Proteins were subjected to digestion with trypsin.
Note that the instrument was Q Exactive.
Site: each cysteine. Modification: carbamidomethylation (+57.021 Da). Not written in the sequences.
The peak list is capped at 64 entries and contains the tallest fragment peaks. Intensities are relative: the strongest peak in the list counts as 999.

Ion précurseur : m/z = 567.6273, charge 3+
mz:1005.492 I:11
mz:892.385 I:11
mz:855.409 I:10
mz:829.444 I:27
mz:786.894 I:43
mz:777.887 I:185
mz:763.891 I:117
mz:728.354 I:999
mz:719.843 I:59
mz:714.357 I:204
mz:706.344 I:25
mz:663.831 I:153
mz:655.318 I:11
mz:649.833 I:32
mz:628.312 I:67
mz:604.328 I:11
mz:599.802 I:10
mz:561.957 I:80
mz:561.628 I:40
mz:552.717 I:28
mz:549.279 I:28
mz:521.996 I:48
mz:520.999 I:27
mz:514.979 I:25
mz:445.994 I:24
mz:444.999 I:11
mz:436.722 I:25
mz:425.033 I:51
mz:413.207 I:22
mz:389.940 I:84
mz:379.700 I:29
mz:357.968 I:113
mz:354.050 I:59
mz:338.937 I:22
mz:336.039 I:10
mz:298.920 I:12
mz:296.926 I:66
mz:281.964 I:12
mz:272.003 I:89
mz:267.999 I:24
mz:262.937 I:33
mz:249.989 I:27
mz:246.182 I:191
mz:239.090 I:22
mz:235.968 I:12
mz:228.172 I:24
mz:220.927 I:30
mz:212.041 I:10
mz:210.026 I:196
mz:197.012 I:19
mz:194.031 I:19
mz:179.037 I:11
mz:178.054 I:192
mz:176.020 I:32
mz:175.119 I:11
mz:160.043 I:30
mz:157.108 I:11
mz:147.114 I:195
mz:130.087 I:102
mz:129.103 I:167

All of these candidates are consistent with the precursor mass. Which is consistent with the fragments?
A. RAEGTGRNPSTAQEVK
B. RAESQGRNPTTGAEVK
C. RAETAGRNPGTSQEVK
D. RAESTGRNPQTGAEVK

It's D: RAESTGRNPQTGAEVK. Per candidate, the matched b and y ions number 6 for A, 9 for B, 6 for C and 12 for D.

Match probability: 99%
Peak labels: 129.10 y1-H2O | 130.09 y1-NH3 | 147.11 y1 | 228.17 y2-H2O | 246.18 y2 | 379.70 b7^2 | 436.72 b8^2 | 549.28 b10^2 | 561.63 precursor-H2O^3 | 561.96 precursor-NH3^3 | 599.80 b11^2 | 604.33 y6 | 628.31 b12^2 | 655.32 b13-NH3^2 | 663.83 b13^2 | 719.84 b14-NH3^2 | 728.35 b14^2 | 763.89 y15-H2O^2 | 777.89 b15^2 | 829.44 y8 | 855.41 b8-NH3